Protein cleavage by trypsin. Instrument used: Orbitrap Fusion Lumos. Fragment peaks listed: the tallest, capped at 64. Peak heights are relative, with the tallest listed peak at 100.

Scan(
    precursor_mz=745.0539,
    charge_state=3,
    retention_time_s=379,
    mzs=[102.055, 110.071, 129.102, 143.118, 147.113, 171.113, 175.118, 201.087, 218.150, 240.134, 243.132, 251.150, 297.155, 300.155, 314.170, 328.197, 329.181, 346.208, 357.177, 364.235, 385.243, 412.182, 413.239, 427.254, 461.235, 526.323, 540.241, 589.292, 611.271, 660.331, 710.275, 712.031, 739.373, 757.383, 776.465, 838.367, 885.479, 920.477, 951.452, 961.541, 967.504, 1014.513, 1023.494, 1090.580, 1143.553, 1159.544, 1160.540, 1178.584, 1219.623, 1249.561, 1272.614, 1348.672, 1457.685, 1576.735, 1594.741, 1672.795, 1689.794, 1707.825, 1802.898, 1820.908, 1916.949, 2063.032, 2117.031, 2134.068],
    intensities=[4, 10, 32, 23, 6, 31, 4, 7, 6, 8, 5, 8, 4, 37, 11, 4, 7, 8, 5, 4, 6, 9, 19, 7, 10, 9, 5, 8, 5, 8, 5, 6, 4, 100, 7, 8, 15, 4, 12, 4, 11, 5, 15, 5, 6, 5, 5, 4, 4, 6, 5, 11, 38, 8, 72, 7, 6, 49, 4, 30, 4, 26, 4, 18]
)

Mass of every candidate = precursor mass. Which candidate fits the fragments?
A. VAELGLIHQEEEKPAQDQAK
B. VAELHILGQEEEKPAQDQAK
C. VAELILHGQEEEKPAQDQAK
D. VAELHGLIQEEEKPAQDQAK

Answer: C
Match counts for b and y ions: 22 for A, 24 for B, 27 for C and 22 for D.

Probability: 0.99
Interpreted peaks: Imm-E (102.055), Imm-H (110.071), y1-H2O (129.102), a2 (143.118), y1 (147.113), b2 (171.113), internal AE (201.087), y2 (218.150), internal EL (243.132), internal LH (251.150), internal PAQ (297.155), b3 (300.155), internal AEL (314.170), y3-H2O (328.197), y3-NH3 (329.181), y3 (346.208), internal ILH (364.235), a4 (385.243), internal PAQD (412.182), b4 (413.239), internal AELI (427.254), y4 (461.235), b5 (526.323), internal PAQDQ (540.241), y5 (589.292), y6 (660.331), y19+++ (712.031), parent-NH3+++ (739.373), y7 (757.383), b7 (776.465), y8 (885.479), b9 (961.541), y17++ (967.504), y9 (1014.513), b10 (1090.580), y10 (1143.553), b11 (1219.623), y11 (1272.614), b12 (1348.672), y13 (1457.685), y14-H2O (1576.735), y14 (1594.741), y15 (1707.825), y16-H2O (1802.898), y16 (1820.908), y18 (2063.032), y19-NH3 (2117.031), y19 (2134.068)